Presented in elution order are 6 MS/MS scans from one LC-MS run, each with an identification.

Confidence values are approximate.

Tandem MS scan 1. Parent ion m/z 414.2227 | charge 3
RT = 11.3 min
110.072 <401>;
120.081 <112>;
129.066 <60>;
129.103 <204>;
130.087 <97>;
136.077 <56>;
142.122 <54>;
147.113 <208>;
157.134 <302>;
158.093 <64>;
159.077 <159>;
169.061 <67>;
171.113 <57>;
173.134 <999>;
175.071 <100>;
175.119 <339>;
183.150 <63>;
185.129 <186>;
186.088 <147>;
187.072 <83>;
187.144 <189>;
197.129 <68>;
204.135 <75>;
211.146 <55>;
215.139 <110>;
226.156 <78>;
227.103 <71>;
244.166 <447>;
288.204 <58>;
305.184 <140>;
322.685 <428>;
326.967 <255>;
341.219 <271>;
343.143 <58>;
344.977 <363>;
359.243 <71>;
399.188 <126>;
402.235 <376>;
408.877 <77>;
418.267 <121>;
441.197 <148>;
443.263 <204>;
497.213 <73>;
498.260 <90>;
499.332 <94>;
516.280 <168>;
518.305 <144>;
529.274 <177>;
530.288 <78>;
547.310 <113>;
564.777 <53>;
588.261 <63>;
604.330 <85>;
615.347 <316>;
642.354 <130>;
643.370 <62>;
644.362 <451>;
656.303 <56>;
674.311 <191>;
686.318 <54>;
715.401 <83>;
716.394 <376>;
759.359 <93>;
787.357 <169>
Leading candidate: LGERDDTIPPK
Assignment confidence: 90%
Other contenders: none close
Modifications: none
Measured neutral mass: 1239.646 Da
Identified fragments:
110.072 <401> (unknown);
120.081 <112> (unknown);
129.066 <60> (unknown);
129.103 <204> (y1-H2O);
130.087 <97> (y1-NH3);
136.077 <56> (unknown);
142.122 <54> (unknown);
147.113 <208> (y1);
157.134 <302> (unknown);
158.093 <64> (unknown);
159.077 <159> (unknown);
169.061 <67> (unknown);
171.113 <57> (b2);
173.134 <999> (unknown);
175.071 <100> (unknown);
175.119 <339> (unknown);
183.150 <63> (unknown);
185.129 <186> (unknown);
186.088 <147> (unknown);
187.072 <83> (unknown);
187.144 <189> (unknown);
197.129 <68> (unknown);
204.135 <75> (unknown);
211.146 <55> (unknown);
215.139 <110> (unknown);
226.156 <78> (y2-H2O);
227.103 <71> (unknown);
244.166 <447> (y2);
288.204 <58> (unknown);
305.184 <140> (unknown);
322.685 <428> (unknown);
326.967 <255> (unknown);
341.219 <271> (y3);
343.143 <58> (unknown);
344.977 <363> (unknown);
359.243 <71> (unknown);
399.188 <126> (unknown);
402.235 <376> (unknown);
408.877 <77> (unknown);
418.267 <121> (unknown);
441.197 <148> (unknown);
443.263 <204> (unknown);
497.213 <73> (unknown);
498.260 <90> (unknown);
499.332 <94> (unknown);
516.280 <168> (unknown);
518.305 <144> (unknown);
529.274 <177> (unknown);
530.288 <78> (unknown);
547.310 <113> (unknown);
564.777 <53> (unknown);
588.261 <63> (unknown);
604.330 <85> (unknown);
615.347 <316> (unknown);
642.354 <130> (unknown);
643.370 <62> (unknown);
644.362 <451> (unknown);
656.303 <56> (unknown);
674.311 <191> (unknown);
686.318 <54> (b6);
715.401 <83> (unknown);
716.394 <376> (unknown);
759.359 <93> (unknown);
787.357 <169> (b7)

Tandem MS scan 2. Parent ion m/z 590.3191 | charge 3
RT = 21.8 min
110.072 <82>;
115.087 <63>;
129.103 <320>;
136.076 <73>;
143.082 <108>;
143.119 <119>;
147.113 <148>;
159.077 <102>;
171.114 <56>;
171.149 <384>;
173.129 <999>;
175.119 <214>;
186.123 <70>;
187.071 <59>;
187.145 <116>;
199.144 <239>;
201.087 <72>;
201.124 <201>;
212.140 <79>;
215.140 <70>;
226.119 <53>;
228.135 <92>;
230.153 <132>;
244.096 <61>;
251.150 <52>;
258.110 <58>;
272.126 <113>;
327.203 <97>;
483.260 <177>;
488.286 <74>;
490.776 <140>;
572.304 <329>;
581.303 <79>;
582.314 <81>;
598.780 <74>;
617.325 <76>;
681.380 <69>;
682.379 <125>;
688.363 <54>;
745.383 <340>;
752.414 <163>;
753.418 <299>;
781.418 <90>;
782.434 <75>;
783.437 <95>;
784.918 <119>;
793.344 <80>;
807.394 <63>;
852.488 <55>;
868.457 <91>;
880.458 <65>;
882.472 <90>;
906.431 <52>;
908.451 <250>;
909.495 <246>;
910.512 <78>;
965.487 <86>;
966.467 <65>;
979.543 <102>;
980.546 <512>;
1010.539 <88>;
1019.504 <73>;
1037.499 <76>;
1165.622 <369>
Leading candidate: SLSSTKPTVNEHDLLK
Assignment confidence: 90%
Other contenders: none close
Modifications: none
Protein's organism: Bos taurus
Measured neutral mass: 1767.935 Da
Identified fragments:
110.072 <82> (imm. H);
115.087 <63> (unknown);
129.103 <320> (y1-H2O);
136.076 <73> (unknown);
143.082 <108> (unknown);
143.119 <119> (unknown);
147.113 <148> (y1);
159.077 <102> (unknown);
171.114 <56> (unknown);
171.149 <384> (unknown);
173.129 <999> (a2);
175.119 <214> (unknown);
186.123 <70> (unknown);
187.071 <59> (unknown);
187.145 <116> (y3++);
199.144 <239> (unknown);
201.087 <72> (unknown);
201.124 <201> (b2);
212.140 <79> (unknown);
215.140 <70> (unknown);
226.119 <53> (unknown);
228.135 <92> (unknown);
230.153 <132> (unknown);
244.096 <61> (unknown);
251.150 <52> (unknown);
258.110 <58> (unknown);
272.126 <113> (unknown);
327.203 <97> (unknown);
483.260 <177> (unknown);
488.286 <74> (unknown);
490.776 <140> (unknown);
572.304 <329> (unknown);
581.303 <79> (unknown);
582.314 <81> (unknown);
598.780 <74> (unknown);
617.325 <76> (unknown);
681.380 <69> (unknown);
682.379 <125> (unknown);
688.363 <54> (unknown);
745.383 <340> (unknown);
752.414 <163> (unknown);
753.418 <299> (unknown);
781.418 <90> (unknown);
782.434 <75> (unknown);
783.437 <95> (unknown);
784.918 <119> (y14++);
793.344 <80> (unknown);
807.394 <63> (unknown);
852.488 <55> (unknown);
868.457 <91> (y7);
880.458 <65> (unknown);
882.472 <90> (unknown);
906.431 <52> (unknown);
908.451 <250> (unknown);
909.495 <246> (unknown);
910.512 <78> (unknown);
965.487 <86> (unknown);
966.467 <65> (unknown);
979.543 <102> (unknown);
980.546 <512> (unknown);
1010.539 <88> (unknown);
1019.504 <73> (unknown);
1037.499 <76> (unknown);
1165.622 <369> (y10)
Probable co-eluting peptide: VVAGVANALAHR/2 at m/z 589.34, with y1 at 175.119 | b2 at 199.144 | b4 at 327.203 | y6 at 681.380 | y7 at 752.414 | y10 at 979.543

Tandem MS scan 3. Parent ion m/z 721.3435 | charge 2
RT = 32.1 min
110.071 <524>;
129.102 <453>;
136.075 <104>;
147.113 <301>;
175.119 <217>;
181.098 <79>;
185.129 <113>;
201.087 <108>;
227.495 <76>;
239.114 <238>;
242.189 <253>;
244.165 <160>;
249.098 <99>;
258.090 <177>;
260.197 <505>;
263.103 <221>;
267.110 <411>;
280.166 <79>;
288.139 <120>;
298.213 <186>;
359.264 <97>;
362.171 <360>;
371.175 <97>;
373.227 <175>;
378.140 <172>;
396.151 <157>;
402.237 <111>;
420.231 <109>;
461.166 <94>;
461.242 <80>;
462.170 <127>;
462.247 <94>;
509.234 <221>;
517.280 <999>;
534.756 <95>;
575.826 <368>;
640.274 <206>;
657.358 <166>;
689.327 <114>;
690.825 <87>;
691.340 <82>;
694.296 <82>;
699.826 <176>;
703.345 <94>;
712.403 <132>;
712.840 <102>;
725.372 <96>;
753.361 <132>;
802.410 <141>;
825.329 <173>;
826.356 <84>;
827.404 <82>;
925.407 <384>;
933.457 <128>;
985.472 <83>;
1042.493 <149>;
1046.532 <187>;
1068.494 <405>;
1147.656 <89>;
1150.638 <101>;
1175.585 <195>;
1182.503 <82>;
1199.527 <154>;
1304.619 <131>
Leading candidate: HEELMLGDPC[Carbamidomethyl]LK
Assignment confidence: 99%
Other contenders: none close
Modifications: carbamidomethylation on C10
Protein's organism: Bos taurus
Measured neutral mass: 1440.672 Da
Identified fragments:
110.071 <524> (imm. H);
129.102 <453> (y1-H2O);
136.075 <104> (unknown);
147.113 <301> (y1);
175.119 <217> (unknown);
181.098 <79> (unknown);
185.129 <113> (unknown);
201.087 <108> (unknown);
227.495 <76> (unknown);
239.114 <238> (a2);
242.189 <253> (y2-H2O);
244.165 <160> (unknown);
249.098 <99> (b2-H2O);
258.090 <177> (int PC[Carbamidomethyl]);
260.197 <505> (y2);
263.103 <221> (unknown);
267.110 <411> (b2);
280.166 <79> (unknown);
288.139 <120> (unknown);
298.213 <186> (unknown);
359.264 <97> (unknown);
362.171 <360> (unknown);
371.175 <97> (int PC[Carbamidomethyl]L);
373.227 <175> (unknown);
378.140 <172> (b3-H2O);
396.151 <157> (b3);
402.237 <111> (unknown);
420.231 <109> (y3);
461.166 <94> (unknown);
461.242 <80> (unknown);
462.170 <127> (unknown);
462.247 <94> (unknown);
509.234 <221> (b4);
517.280 <999> (y4);
534.756 <95> (unknown);
575.826 <368> (unknown);
640.274 <206> (b5);
657.358 <166> (unknown);
689.327 <114> (y6);
690.825 <87> (unknown);
691.340 <82> (unknown);
694.296 <82> (unknown);
699.826 <176> (unknown);
703.345 <94> (unknown);
712.403 <132> (unknown);
712.840 <102> (prec-NH3++);
725.372 <96> (unknown);
753.361 <132> (b6);
802.410 <141> (y7);
825.329 <173> (unknown);
826.356 <84> (unknown);
827.404 <82> (unknown);
925.407 <384> (b8);
933.457 <128> (y8);
985.472 <83> (unknown);
1042.493 <149> (unknown);
1046.532 <187> (y9);
1068.494 <405> (unknown);
1147.656 <89> (unknown);
1150.638 <101> (unknown);
1175.585 <195> (y10);
1182.503 <82> (b10);
1199.527 <154> (unknown);
1304.619 <131> (y11)

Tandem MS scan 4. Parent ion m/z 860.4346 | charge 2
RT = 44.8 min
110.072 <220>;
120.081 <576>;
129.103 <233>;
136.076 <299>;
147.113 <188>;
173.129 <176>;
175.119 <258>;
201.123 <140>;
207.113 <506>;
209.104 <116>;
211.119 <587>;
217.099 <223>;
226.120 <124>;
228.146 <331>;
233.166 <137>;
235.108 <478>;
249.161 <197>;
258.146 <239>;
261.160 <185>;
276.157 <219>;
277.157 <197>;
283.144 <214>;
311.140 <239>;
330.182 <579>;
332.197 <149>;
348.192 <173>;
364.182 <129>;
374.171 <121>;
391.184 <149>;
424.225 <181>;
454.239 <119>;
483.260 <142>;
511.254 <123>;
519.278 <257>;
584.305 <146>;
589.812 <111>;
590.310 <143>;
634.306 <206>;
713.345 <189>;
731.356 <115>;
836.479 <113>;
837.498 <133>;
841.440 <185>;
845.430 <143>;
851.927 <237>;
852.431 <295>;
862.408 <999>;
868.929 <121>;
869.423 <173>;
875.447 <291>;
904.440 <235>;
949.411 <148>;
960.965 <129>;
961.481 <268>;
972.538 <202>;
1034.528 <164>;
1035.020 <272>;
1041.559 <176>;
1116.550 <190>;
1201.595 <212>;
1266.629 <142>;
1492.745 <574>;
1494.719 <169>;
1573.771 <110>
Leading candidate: ARPEFMLPVHFYGR
Assignment confidence: 90%
Other contenders: none close
Modifications: none
Protein's organism: Bos taurus
Measured neutral mass: 1718.855 Da
Identified fragments:
110.072 <220> (imm. H);
120.081 <576> (imm. F);
129.103 <233> (unknown);
136.076 <299> (imm. Y);
147.113 <188> (unknown);
173.129 <176> (unknown);
175.119 <258> (y1);
201.123 <140> (unknown);
207.113 <506> (unknown);
209.104 <116> (unknown);
211.119 <587> (b2-NH3);
217.099 <223> (unknown);
226.120 <124> (unknown);
228.146 <331> (b2);
233.166 <137> (unknown);
235.108 <478> (unknown);
249.161 <197> (unknown);
258.146 <239> (unknown);
261.160 <185> (unknown);
276.157 <219> (unknown);
277.157 <197> (unknown);
283.144 <214> (unknown);
311.140 <239> (unknown);
330.182 <579> (unknown);
332.197 <149> (unknown);
348.192 <173> (unknown);
364.182 <129> (unknown);
374.171 <121> (int PEF);
391.184 <149> (unknown);
424.225 <181> (unknown);
454.239 <119> (b4);
483.260 <142> (unknown);
511.254 <123> (unknown);
519.278 <257> (unknown);
584.305 <146> (unknown);
589.812 <111> (b10++);
590.310 <143> (b10++ isotope);
634.306 <206> (unknown);
713.345 <189> (unknown);
731.356 <115> (unknown);
836.479 <113> (unknown);
837.498 <133> (unknown);
841.440 <185> (unknown);
845.430 <143> (b7);
851.927 <237> (prec-NH3++);
852.431 <295> (prec-NH3++ isotope);
862.408 <999> (unknown);
868.929 <121> (unknown);
869.423 <173> (unknown);
875.447 <291> (y7);
904.440 <235> (unknown);
949.411 <148> (unknown);
960.965 <129> (unknown);
961.481 <268> (unknown);
972.538 <202> (unknown);
1034.528 <164> (unknown);
1035.020 <272> (unknown);
1041.559 <176> (b9);
1116.550 <190> (unknown);
1201.595 <212> (unknown);
1266.629 <142> (unknown);
1492.745 <574> (y12);
1494.719 <169> (unknown);
1573.771 <110> (unknown)

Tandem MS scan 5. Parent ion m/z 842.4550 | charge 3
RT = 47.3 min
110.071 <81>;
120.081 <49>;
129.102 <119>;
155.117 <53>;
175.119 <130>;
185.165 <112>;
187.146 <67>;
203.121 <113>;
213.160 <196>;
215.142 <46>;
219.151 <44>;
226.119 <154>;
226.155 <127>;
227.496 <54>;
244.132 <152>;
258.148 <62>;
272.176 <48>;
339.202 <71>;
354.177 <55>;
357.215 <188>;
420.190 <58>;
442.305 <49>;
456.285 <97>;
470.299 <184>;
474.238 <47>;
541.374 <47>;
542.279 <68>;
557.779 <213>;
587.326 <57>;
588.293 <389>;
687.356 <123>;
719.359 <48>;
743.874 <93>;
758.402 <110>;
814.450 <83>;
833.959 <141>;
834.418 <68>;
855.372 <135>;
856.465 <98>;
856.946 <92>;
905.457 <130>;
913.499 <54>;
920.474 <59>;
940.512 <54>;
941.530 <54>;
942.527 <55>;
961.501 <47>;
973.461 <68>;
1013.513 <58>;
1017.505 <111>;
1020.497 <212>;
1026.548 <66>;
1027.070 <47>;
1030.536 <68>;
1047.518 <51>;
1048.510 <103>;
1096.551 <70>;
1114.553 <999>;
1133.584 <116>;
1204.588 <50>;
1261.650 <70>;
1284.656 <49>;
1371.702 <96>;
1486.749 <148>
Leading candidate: VMDKLNLPKPQQIDFAVPANMR
Assignment confidence: 99%
Other contenders: none close
Modifications: none
Protein's organism: Bos taurus
Measured neutral mass: 2524.343 Da
Identified fragments:
110.071 <81> (unknown);
120.081 <49> (imm. F);
129.102 <119> (unknown);
155.117 <53> (unknown);
175.119 <130> (y1);
185.165 <112> (unknown);
187.146 <67> (unknown);
203.121 <113> (a2);
213.160 <196> (unknown);
215.142 <46> (unknown);
219.151 <44> (unknown);
226.119 <154> (unknown);
226.155 <127> (unknown);
227.496 <54> (unknown);
244.132 <152> (unknown);
258.148 <62> (unknown);
272.176 <48> (unknown);
339.202 <71> (int AVPA);
354.177 <55> (int PQQ);
357.215 <188> (int DKL);
420.190 <58> (unknown);
442.305 <49> (unknown);
456.285 <97> (unknown);
470.299 <184> (unknown);
474.238 <47> (b4);
541.374 <47> (unknown);
542.279 <68> (unknown);
557.779 <213> (unknown);
587.326 <57> (b5);
588.293 <389> (y5);
687.356 <123> (y6);
719.359 <48> (unknown);
743.874 <93> (y13++);
758.402 <110> (y7);
814.450 <83> (b7);
833.959 <141> (unknown);
834.418 <68> (unknown);
855.372 <135> (unknown);
856.465 <98> (y15++);
856.946 <92> (unknown);
905.457 <130> (y8);
913.499 <54> (unknown);
920.474 <59> (unknown);
940.512 <54> (unknown);
941.530 <54> (unknown);
942.527 <55> (unknown);
961.501 <47> (y17-NH3++);
973.461 <68> (unknown);
1013.513 <58> (unknown);
1017.505 <111> (unknown);
1020.497 <212> (y9);
1026.548 <66> (y18++);
1027.070 <47> (unknown);
1030.536 <68> (unknown);
1047.518 <51> (unknown);
1048.510 <103> (unknown);
1096.551 <70> (unknown);
1114.553 <999> (unknown);
1133.584 <116> (y10);
1204.588 <50> (unknown);
1261.650 <70> (y11);
1284.656 <49> (unknown);
1371.702 <96> (y12-H2O);
1486.749 <148> (y13)

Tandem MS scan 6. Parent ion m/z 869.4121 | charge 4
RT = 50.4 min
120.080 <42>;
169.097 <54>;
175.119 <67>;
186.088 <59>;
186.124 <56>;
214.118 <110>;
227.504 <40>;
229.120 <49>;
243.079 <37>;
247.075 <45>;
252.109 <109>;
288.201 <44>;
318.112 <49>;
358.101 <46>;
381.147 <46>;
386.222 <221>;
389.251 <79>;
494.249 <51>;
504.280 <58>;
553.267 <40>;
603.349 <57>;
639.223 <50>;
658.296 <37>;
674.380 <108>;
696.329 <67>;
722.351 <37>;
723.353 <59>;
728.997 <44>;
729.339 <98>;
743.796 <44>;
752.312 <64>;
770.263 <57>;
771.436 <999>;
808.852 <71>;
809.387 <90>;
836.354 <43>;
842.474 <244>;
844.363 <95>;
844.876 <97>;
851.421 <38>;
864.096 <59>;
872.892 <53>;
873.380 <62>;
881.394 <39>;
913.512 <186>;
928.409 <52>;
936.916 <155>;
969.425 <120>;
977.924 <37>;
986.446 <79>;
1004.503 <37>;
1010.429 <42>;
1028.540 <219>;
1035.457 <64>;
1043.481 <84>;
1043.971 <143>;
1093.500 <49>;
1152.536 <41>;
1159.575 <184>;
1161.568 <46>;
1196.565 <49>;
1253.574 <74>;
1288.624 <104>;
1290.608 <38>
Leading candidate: NHEEEMKEFSNQLAGQVNVEM[Oxidation]DAAPGVDLTR
Assignment confidence: 90%
Other contenders: none close
Modifications: oxidation on M21
Measured neutral mass: 3473.619 Da
Identified fragments:
120.080 <42> (imm. F);
169.097 <54> (unknown);
175.119 <67> (y1);
186.088 <59> (unknown);
186.124 <56> (y3-H2O++);
214.118 <110> (unknown);
227.504 <40> (unknown);
229.120 <49> (unknown);
243.079 <37> (unknown);
247.075 <45> (unknown);
252.109 <109> (b2);
288.201 <44> (unknown);
318.112 <49> (unknown);
358.101 <46> (unknown);
381.147 <46> (b3);
386.222 <221> (unknown);
389.251 <79> (y3);
494.249 <51> (unknown);
504.280 <58> (y4);
553.267 <40> (unknown);
603.349 <57> (y5);
639.223 <50> (unknown);
658.296 <37> (unknown);
674.380 <108> (unknown);
696.329 <67> (unknown);
722.351 <37> (unknown);
723.353 <59> (unknown);
728.997 <44> (b19+++);
729.339 <98> (unknown);
743.796 <44> (b12-NH3++);
752.312 <64> (b12++);
770.263 <57> (b6);
771.436 <999> (unknown);
808.852 <71> (b13++);
809.387 <90> (unknown);
836.354 <43> (unknown);
842.474 <244> (unknown);
844.363 <95> (b14++);
844.876 <97> (unknown);
851.421 <38> (unknown);
864.096 <59> (unknown);
872.892 <53> (b15++);
873.380 <62> (unknown);
881.394 <39> (unknown);
913.512 <186> (unknown);
928.409 <52> (b16-NH3++);
936.916 <155> (b16++);
969.425 <120> (unknown);
977.924 <37> (b17-NH3++);
986.446 <79> (b17++);
1004.503 <37> (unknown);
1010.429 <42> (unknown);
1028.540 <219> (unknown);
1035.457 <64> (unknown);
1043.481 <84> (b18++);
1043.971 <143> (unknown);
1093.500 <49> (unknown);
1152.536 <41> (unknown);
1159.575 <184> (unknown);
1161.568 <46> (y11);
1196.565 <49> (unknown);
1253.574 <74> (unknown);
1288.624 <104> (unknown);
1290.608 <38> (y12)

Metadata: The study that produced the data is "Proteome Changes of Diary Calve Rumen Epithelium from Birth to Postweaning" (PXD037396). The sample under study is from Bos taurus. The sample: strain: Holstein; material: rumen epithelium. Digestion of the proteins employed trypsin. Fragmentation by HCD; spectra measured on Q Exactive HF.